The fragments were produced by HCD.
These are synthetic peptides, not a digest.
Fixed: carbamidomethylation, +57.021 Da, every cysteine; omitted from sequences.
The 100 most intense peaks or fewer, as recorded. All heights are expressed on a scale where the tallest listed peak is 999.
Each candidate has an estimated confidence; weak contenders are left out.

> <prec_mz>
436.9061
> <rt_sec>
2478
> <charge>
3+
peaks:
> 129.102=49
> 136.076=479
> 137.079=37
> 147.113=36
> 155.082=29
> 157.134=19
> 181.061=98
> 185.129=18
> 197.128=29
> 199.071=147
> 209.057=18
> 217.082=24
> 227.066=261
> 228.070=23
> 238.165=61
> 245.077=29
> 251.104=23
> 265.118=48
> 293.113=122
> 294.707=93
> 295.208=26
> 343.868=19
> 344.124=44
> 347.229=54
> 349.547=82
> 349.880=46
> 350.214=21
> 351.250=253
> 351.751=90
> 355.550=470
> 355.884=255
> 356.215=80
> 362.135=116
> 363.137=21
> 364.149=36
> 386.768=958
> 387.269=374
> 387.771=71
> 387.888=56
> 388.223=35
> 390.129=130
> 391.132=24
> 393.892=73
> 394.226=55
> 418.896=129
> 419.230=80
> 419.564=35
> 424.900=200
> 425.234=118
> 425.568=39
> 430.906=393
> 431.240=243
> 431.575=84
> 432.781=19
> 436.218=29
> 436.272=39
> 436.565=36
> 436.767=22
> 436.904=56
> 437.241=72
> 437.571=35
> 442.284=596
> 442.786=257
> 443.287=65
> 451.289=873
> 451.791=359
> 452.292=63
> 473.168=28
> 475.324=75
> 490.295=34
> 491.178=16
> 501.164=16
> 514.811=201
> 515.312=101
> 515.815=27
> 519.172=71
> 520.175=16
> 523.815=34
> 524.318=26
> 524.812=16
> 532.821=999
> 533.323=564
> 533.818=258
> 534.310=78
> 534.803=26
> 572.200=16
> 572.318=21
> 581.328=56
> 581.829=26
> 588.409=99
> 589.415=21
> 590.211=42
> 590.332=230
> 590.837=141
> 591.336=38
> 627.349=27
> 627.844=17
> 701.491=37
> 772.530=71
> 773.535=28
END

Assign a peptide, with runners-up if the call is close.
EDYEALIKSLK
Est. probability: 0.99
Not ruled out: none in contention

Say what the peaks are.
147.113 → y1 +K
347.229 → y3 +SL
475.324 → y4 +K
238.165 → y4^2
588.409 → y5 +I
294.707 → y5^2
701.491 → y6 +L
351.250 → y6^2
772.530 → y7 +A
386.768 → y7^2
451.289 → y8^2 +E
532.821 → y9^2 +Y
355.550 → y9^3
590.332 → y10^2 +D
393.892 → y10^3
245.077 → b2 +ED
129.102 → y1-18
442.284 → y8-18^2
523.815 → y9-18^2
581.328 → y10-18^2
227.066 → b2-18
390.129 → b3-18
519.172 → b4-18
590.211 → b5-18
217.082 → a2
430.906 → precursor-18^3
436.904 → precursor^3
157.134 → internal-AL-28
185.129 → internal-AL
265.118 → internal-YE-28
293.113 → internal-YE
364.149 → internal-YEA
136.076 → Imm-Y
137.079 → Imm-Y+i
228.070 → b2-18+i
295.208 → y5^2+i
351.751 → y6^2+i
355.884 → y9^3+i
356.215 → y9^3+2i
387.269 → y7^2+i
387.771 → y7^2+2i
391.132 → b3-18+i
394.226 → y10^3+i
431.240 → precursor-18^3+i
431.575 → precursor-18^3+2i
437.241 → precursor^3+i
442.786 → y8-18^2+i
443.287 → y8-18^2+2i
451.791 → y8^2+i
452.292 → y8^2+2i
520.175 → b4-18+i
524.318 → y9-18^2+i
533.323 → y9^2+i
581.829 → y10-18^2+i
589.415 → y5+i
590.837 → y10^2+i
591.336 → y10^2+2i
773.535 → y7+i